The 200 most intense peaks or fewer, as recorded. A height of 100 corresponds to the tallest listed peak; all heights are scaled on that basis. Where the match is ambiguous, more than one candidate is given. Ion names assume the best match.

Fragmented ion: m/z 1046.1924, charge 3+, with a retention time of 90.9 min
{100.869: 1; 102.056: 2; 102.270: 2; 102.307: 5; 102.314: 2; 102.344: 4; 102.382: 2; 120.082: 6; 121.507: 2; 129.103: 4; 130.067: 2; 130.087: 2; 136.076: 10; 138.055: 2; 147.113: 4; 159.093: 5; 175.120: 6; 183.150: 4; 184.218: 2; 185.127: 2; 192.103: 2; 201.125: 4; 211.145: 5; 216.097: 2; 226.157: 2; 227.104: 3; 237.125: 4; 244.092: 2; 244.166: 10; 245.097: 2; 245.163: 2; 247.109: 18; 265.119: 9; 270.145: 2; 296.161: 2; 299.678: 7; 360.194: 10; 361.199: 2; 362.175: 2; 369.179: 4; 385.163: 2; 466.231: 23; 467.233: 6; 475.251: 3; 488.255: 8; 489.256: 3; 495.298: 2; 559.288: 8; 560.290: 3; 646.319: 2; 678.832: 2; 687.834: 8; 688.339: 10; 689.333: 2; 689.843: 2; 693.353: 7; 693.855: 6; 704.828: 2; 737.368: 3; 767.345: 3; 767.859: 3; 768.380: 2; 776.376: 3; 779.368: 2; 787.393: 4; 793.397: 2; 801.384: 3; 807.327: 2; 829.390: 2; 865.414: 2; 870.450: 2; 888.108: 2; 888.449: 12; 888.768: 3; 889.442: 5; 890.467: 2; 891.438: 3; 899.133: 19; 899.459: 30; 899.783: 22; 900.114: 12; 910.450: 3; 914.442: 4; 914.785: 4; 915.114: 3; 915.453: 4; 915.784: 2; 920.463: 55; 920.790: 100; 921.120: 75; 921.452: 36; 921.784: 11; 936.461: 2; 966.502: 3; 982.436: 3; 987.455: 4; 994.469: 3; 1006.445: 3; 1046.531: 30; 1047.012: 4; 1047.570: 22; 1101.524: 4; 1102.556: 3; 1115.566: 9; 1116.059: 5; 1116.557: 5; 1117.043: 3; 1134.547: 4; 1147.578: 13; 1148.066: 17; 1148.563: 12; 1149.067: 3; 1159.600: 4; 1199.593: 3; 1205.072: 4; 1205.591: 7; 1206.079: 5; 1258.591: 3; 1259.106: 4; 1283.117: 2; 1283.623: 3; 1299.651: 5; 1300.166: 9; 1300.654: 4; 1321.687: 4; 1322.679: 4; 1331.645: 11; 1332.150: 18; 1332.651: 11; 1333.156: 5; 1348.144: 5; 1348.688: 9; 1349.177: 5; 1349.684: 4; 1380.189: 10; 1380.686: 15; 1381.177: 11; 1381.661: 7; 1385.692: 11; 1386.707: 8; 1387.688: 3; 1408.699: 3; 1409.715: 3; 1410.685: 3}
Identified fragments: {"147.113": "y1 +K", "244.166": "y2 +P", "488.255": "y4 +PM[Oxidation]", "559.288": "y5 +A", "688.339": "y6 +E", "787.393": "y7 +V", "888.449": "y8 +T", "1159.600": "y11 +GTL", "1385.692": "y13 +PE", "693.353": "y13++", "793.397": "y15++ +LS", "1205.072": "y23++", "1283.117": "y25++ +GV", "1331.645": "y26++ +P", "1380.189": "y27++ +P", "265.119": "b2 +YT", "475.251": "b4 +LP", "865.414": "b8", "129.103": "y1-H2O", "130.087": "y1-NH3", "226.157": "y2-H2O", "870.450": "y8-H2O", "1299.651": "y26-CH4SO++", "247.109": "b2-H2O", "360.194": "b3-H2O", "237.125": "a2", "102.056": "E immonium", "136.076": "Y immonium", "361.199": "b3-H2O isotope", "489.256": "y4 isotope", "560.290": "y5 isotope", "693.855": "y13++ isotope", "1283.623": "y25++ isotope", "1332.150": "y26++ isotope", "1332.651": "y26++ 2nd isotope", "1333.156": "y26++ 3rd isotope", "1380.686": "y27++ isotope", "1381.177": "y27++ 2nd isotope"}
Suggested sequence: YTLPPGVDPTQVSSSLSPEGTLTVEAPM[Oxidation]PK with a sodium ion in place of a proton (+21.982 Da) (unlocalised) [0.90]
Protein match: Heat shock protein beta-1 (HSPB1, P04792) | Species: Homo sapiens | Neutral mass: 3135.555 Da

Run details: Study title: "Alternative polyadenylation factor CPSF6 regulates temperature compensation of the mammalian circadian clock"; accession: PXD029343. The sample material stems from Homo sapiens. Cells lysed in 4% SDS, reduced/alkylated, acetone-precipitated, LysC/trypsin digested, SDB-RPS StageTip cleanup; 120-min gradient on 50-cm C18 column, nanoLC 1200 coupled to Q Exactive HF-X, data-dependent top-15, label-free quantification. Sample conditions: strain: U-2 OS; material: cells. Protease for the digest: trypsin. Fragmentation type: HCD.